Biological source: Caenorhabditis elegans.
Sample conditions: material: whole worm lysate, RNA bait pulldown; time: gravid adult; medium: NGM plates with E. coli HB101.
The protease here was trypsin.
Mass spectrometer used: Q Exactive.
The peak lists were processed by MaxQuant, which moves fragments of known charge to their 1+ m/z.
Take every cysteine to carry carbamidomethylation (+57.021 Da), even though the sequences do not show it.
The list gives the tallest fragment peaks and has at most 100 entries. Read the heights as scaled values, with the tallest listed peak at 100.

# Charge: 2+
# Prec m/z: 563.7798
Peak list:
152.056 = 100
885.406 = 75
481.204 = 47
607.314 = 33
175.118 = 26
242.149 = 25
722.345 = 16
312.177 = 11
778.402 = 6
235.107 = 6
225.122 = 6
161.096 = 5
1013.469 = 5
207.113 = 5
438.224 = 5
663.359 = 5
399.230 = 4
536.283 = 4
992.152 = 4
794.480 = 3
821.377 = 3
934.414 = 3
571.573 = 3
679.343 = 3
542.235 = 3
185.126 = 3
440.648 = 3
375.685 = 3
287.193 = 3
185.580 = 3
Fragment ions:
175.118	y1 +R
536.283	y4 +FVD
607.314	y5 +A
722.345	y6 +D
885.406	y7 +Y
1013.469	y8 +Q
242.149	b2 +LQ
225.122	b2-NH3
934.414	b8-H2O
Proposed sequence: LQYDAFVDR, 0.99
Modified residues: none
Formula: C51H75N13O16
Mass error: -0.4 ppm
Explained intensity: 46%
Bonds covered: 6 of 8
From protein: Glycine cleavage system P protein (gldc-1, Q21962)
Position in protein: 25-33
Protein's organism: Caenorhabditis elegans
Precursor neutral mass: 1125.545 Da
Residues the ladder does not order: F6-D8